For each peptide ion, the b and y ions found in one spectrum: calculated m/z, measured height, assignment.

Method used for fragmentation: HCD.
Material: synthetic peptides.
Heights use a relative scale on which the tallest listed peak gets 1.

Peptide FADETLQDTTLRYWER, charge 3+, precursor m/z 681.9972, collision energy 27
* 175.119 (0.05) <y1>
* 219.113 (0.19) <b2>
* 334.140 (0.08) <b3>
* 463.182 (0.03) <b4>
* 562.796 (0.10) <y8++>
* 564.230 (0.02) <b5>
* 620.309 (0.06) <y9++>
* 684.339 (0.21) <y10++>
* 740.881 (0.25) <y11++>
* 791.405 (0.41) <y12++>
* 855.926 (0.25) <y13++>
* 913.439 (1.00) <y14++>
* 948.958 (0.33) <y15++>

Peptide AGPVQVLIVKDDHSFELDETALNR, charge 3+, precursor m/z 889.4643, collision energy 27
* 175.119 (0.20) <y1>
* 226.119 (0.20) <b3>
* 325.187 (0.40) <b4>
* 453.246 (0.10) <b5>
* 703.373 (0.20) <y6>
* 730.399 (0.20) <b14++>
* 818.400 (0.30) <y7>
* 868.454 (0.20) <b16++>
* 895.421 (0.20) <y15++>
* 931.484 (0.30) <y8>
* 944.955 (0.50) <y16++>
* 1001.497 (0.60) <y17++>
* 1058.039 (1.00) <y18++>
* 1060.527 (0.20) <y9>
* 1107.574 (0.90) <y19++>
* 1171.603 (0.70) <y20++>
* 1207.595 (0.20) <y10>
* 1294.627 (0.20) <y11>

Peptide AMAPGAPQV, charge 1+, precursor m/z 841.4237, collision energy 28
* 203.085 (0.01) <b2>
* 246.145 (0.03) <y2>
* 274.122 (0.02) <b3>
* 343.198 (1.00) <y3>
* 414.235 (0.05) <y4>
* 428.196 (0.07) <b5>
* 499.233 (0.20) <b6>
* 568.309 (0.79) <y6>
* 596.286 (0.01) <b7>
* 639.346 (0.15) <y7>
* 724.345 (0.02) <b8>

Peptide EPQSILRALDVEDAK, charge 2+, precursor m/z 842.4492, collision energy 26
* 147.113 (0.19) <y1>
* 218.150 (0.70) <y2>
* 333.177 (0.22) <y3>
* 462.219 (0.15) <y4>
* 561.288 (0.59) <y5>
* 676.315 (0.11) <y6>
* 729.402 (0.07) <y13++>
* 733.878 (0.11) <b13++>
* 769.396 (0.07) <b14++>
* 777.928 (1.00) <y14++>
* 824.462 (0.07) <b7>
* 860.436 (0.07) <y8>
* 1008.584 (0.07) <b9>
* 1123.611 (0.52) <b10>
* 1129.621 (0.07) <y10>
* 1222.679 (0.11) <b11>
* 1351.722 (0.15) <b12>
* 1466.749 (0.48) <b13>
* 1537.786 (0.15) <b14>

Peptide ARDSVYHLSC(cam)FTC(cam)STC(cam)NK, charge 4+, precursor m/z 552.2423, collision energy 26
* 147.113 (0.15) <y1>
* 261.156 (0.05) <y2>
* 385.152 (0.08) <y6++>
* 415.201 (0.10) <b7++>
* 421.186 (0.10) <y3>
* 435.676 (0.08) <y7++>
* 471.743 (0.08) <b8++>
* 479.891 (0.41) <b12+++>
* 515.259 (0.08) <b9++>
* 522.234 (0.23) <y4>
* 595.275 (1.00) <b10++>
* 609.266 (0.62) <y5>
* 668.809 (0.59) <b11++>
* 692.336 (0.08) <b6>
* 719.333 (0.26) <b12++>
* 769.297 (0.72) <y6>
* 842.864 (0.05) <b14++>
* 870.344 (0.08) <y7>
* 942.479 (0.08) <b8>

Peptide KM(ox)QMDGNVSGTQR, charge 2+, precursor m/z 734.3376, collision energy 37
* 175.119 (0.19) <y1>
* 276.138 (0.12) <b2>
* 303.178 (0.04) <y2>
* 404.225 (0.02) <y3>
* 461.247 (0.20) <y4>
* 548.279 (0.40) <y5>
* 647.347 (0.14) <y6>
* 761.390 (0.09) <y7>
* 818.411 (1.00) <y8>
* 933.438 (0.68) <y9>
* 1064.479 (0.62) <y10>
* 1192.537 (0.57) <y11>
* 1339.573 (0.03) <y12>

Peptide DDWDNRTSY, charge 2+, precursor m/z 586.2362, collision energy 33
* 182.081 (0.45) <y1>
* 231.061 (0.17) <b2>
* 269.113 (0.16) <y2>
* 417.140 (0.03) <b3>
* 452.183 (0.02) <b7++>
* 471.209 (0.05) <y7++>
* 526.262 (0.09) <y4>
* 640.305 (0.67) <y5>
* 755.332 (1.00) <y6>
* 802.311 (0.08) <b6>
* 903.359 (0.06) <b7>
* 941.411 (0.39) <y7>
* 990.391 (0.10) <b8>

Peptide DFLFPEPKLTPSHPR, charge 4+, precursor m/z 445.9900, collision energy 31
* 175.119 (0.04) <y1>
* 205.119 (0.02) <y3++>
* 263.103 (0.30) <b2>
* 272.172 (0.17) <y2>
* 297.161 (0.18) <y5++>
* 344.870 (0.09) <y9+++>
* 347.685 (0.04) <y6++>
* 376.187 (0.05) <b3>
* 404.227 (0.01) <y7++>
* 409.231 (0.07) <y3>
* 420.235 (0.54) <y11+++>
* 468.275 (0.08) <y8++>
* 469.258 (0.15) <y12+++>
* 496.263 (0.08) <y4>
* 516.801 (1.00) <y9++>
* 581.322 (0.04) <y10++>
* 593.315 (0.50) <y5>
* 629.849 (0.49) <y11++>
* 694.363 (0.22) <y6>
* 703.383 (0.05) <y12++>
* 807.447 (0.22) <y7>
* 935.542 (0.03) <y8>
* 1032.595 (0.11) <y9>

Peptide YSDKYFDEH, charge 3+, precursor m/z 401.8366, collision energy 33
* 156.077 (1.00) <y1>
* 251.103 (0.06) <b2>
* 285.119 (0.30) <y2>
* 400.146 (0.31) <y3>
* 419.690 (0.13) <y6++>
* 477.204 (0.08) <y7++>
* 494.225 (0.13) <b4>
* 520.720 (0.08) <y8++>
* 547.215 (0.36) <y4>
* 710.278 (0.38) <y5>
* 838.373 (0.05) <y6>

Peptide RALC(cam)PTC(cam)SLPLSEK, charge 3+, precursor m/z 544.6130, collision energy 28
* 147.113 (0.06) <y1>
* 251.134 (0.08) <b4++>
* 276.155 (0.03) <y2>
* 287.166 (0.14) <y5++>
* 299.660 (0.03) <b5++>
* 341.230 (0.13) <b3>
* 343.708 (0.02) <y6++>
* 350.184 (0.38) <b6++>
* 363.187 (0.14) <y3>
* 430.199 (0.02) <b7++>
* 467.239 (0.07) <y8++>
* 473.715 (0.05) <b8++>
* 476.271 (0.04) <y4>
* 501.260 (0.74) <b4>
* 530.257 (0.02) <b9++>
* 566.289 (0.10) <y10++>
* 573.324 (1.00) <y5>
* 635.326 (0.04) <b11++>
* 646.305 (0.02) <y11++>
* 686.408 (0.14) <y6>
* 699.361 (0.18) <b6>
* 702.847 (0.02) <y12++>
* 773.440 (0.41) <y7>
* 859.391 (0.05) <b7>
* 933.471 (0.43) <y8>
* 946.423 (0.12) <b8>
* 1034.519 (0.04) <y9>
* 1059.507 (0.05) <b9>
* 1131.571 (0.02) <y10>

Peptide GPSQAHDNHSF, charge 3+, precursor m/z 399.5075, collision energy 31
* 155.081 (0.50) <b2>
* 166.086 (0.45) <y1>
* 242.114 (0.05) <b3>
* 253.118 (0.56) <y2>
* 378.657 (0.23) <y6++>
* 390.177 (0.09) <y3>
* 414.175 (0.24) <y7++>
* 472.702 (0.05) <b9++>
* 478.204 (0.04) <y8++>
* 521.720 (1.00) <y9++>
* 570.247 (0.10) <y10++>
* 619.247 (0.21) <y5>
* 756.306 (0.31) <y6>
* 807.338 (0.05) <b8>
* 827.343 (0.32) <y7>

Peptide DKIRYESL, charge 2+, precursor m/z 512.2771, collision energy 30
* 132.102 (0.24) <y1>
* 219.134 (0.44) <y2>
* 244.129 (0.24) <b2>
* 338.692 (0.03) <b5++>
* 357.213 (0.09) <b3>
* 403.214 (0.23) <b6++>
* 446.730 (0.40) <b7++>
* 454.764 (0.46) <y7++>
* 513.314 (0.12) <b4>
* 667.341 (0.38) <y5>
* 676.378 (0.04) <b5>
* 780.425 (1.00) <y6>
* 805.420 (0.44) <b6>
* 892.452 (0.20) <b7>